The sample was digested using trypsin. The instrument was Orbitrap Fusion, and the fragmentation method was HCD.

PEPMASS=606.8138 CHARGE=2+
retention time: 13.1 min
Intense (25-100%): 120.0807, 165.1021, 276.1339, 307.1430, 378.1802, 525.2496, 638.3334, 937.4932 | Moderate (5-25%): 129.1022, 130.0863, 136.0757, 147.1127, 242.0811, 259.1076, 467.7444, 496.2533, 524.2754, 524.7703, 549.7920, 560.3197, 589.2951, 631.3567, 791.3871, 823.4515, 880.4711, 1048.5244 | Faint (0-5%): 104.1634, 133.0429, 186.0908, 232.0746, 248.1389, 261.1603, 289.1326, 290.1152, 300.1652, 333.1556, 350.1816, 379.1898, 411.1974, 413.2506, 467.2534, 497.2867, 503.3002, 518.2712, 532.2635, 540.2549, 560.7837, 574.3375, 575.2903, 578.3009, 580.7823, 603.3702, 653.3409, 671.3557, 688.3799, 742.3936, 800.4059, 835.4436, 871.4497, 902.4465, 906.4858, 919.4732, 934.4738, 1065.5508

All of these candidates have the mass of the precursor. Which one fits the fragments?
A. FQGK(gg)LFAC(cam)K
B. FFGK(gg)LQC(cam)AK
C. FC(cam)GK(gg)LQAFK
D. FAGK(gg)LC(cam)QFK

FQGK(gg)LFAC(cam)K, choice A. Matches among the b and y ions: 14 for A, 4 for B, 2 for C and 7 for D.

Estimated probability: 0.99
Peak annotations: 120.0807 [immonium F], 129.1022 [y1-H2O], 130.0863 [y1-NH3], 133.0429 [immonium C(cam)], 147.1127 [y1], 232.0746 [internal-AC(cam)], 248.1389 [a2], 259.1076 [b2-NH3], 261.1603 [internal-LF], 276.1339 [b2], 289.1326 [y2-H2O], 290.1152 [y2-NH3], 300.1652 [internal-GK(gg)], 307.1430 [y2], 333.1556 [b3], 378.1802 [y3], 413.2506 [internal-GK(gg)L], 503.3002 [internal-K(gg)LF], 524.7703 [y8-NH3^2+], 525.2496 [y4], 560.3197 [internal-GK(gg)LF], 574.3375 [internal-K(gg)LFA], 575.2903 [b4], 638.3334 [y5], 671.3557 [b5-NH3], 688.3799 [b5], 835.4436 [b6], 880.4711 [y6], 906.4858 [b7], 937.4932 [y7], 1048.5244 [y8-NH3], 1065.5508 [y8]